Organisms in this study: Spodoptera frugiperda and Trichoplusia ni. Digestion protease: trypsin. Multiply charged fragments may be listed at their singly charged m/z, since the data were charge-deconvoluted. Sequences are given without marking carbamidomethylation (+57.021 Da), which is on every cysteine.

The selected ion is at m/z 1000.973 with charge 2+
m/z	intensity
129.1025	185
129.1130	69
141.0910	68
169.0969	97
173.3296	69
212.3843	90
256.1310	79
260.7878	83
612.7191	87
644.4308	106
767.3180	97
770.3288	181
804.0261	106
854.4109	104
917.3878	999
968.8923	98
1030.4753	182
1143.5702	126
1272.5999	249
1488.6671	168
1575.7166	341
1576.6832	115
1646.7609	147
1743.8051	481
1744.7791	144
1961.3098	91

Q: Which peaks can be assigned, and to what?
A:
ion	m/z
immonium R	129.1130
internal PA	169.0969
internal PAS	256.1310
y6	770.3288
y7	917.3878
y8	1030.4753
y9	1143.5702
y10	1272.5999
y12	1488.6671
y13	1575.7166
y14	1646.7609
y15	1743.8051

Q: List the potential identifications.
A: EKPASTDELIFYCQSGR 99%